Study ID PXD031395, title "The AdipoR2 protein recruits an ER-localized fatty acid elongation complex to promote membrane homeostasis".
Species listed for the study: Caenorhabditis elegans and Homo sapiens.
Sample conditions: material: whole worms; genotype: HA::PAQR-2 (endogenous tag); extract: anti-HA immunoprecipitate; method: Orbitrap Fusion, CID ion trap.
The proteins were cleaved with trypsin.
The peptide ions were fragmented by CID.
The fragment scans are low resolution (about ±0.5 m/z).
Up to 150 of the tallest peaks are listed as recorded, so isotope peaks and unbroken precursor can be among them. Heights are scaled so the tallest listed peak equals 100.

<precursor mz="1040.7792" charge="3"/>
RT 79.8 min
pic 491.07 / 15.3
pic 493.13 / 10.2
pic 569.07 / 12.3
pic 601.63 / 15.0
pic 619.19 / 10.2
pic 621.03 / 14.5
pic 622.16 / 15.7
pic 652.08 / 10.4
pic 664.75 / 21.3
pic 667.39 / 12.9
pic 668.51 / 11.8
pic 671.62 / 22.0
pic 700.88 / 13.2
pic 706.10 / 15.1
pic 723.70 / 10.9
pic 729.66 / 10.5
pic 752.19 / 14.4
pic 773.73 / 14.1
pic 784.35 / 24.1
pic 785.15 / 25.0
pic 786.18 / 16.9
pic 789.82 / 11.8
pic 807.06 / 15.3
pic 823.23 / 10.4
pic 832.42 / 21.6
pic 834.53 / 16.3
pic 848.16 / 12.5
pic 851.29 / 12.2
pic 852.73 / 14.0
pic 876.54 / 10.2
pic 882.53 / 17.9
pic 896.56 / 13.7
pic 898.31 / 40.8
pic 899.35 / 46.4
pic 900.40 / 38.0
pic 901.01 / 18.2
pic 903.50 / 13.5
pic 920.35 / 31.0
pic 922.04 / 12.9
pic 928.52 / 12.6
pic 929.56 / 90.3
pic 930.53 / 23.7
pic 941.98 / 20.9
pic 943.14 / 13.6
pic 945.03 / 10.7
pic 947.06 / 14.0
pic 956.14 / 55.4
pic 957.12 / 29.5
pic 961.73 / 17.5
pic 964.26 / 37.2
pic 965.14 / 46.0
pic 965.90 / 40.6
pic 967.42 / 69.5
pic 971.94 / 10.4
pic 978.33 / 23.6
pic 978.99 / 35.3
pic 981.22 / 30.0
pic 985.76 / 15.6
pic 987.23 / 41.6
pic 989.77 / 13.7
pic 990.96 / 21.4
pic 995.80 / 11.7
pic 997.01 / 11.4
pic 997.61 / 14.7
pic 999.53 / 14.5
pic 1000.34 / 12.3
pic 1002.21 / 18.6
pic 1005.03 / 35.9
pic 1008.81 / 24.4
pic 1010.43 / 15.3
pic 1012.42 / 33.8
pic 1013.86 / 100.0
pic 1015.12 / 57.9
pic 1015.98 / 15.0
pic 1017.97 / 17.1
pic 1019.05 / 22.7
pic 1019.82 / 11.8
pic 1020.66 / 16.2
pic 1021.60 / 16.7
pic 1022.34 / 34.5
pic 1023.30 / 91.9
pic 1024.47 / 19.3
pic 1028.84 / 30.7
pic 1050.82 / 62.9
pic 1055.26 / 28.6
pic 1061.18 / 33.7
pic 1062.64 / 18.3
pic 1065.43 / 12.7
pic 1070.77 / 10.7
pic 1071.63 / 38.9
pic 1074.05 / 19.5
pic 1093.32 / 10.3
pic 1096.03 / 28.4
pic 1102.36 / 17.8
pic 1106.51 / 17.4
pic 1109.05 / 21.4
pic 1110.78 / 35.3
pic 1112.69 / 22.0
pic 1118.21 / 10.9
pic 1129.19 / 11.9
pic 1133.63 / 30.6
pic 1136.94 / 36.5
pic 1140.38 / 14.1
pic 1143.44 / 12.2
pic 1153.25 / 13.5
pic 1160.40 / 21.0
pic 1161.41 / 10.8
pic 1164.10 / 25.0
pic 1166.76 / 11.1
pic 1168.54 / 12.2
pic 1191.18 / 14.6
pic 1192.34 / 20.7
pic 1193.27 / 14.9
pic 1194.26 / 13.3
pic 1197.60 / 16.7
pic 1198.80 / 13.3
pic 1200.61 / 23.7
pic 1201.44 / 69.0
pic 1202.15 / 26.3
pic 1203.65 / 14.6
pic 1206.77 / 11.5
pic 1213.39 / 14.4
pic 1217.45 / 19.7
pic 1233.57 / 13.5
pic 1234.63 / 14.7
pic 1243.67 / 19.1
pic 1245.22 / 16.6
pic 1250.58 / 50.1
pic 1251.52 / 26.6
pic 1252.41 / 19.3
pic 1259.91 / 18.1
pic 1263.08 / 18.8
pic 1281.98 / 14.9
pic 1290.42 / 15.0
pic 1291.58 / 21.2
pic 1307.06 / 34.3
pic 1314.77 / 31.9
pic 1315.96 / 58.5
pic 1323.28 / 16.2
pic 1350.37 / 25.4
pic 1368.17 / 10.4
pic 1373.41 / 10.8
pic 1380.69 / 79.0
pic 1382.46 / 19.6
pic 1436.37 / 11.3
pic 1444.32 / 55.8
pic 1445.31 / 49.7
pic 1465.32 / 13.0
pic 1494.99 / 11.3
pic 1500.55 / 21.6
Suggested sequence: MTEEEVEMLVAGHEDSNGC[Trioxidation]INYEAFVR [medium, 80%]
Observed mass: 3119.316 Da
Assigned peaks: y6 784.35; y7 898.31; y18²⁺ 1015.12; y19²⁺ 1071.63; y20²⁺ 1136.94; y21²⁺ 1201.44; y23²⁺ 1315.96; b4 491.07; b22²⁺ 1250.58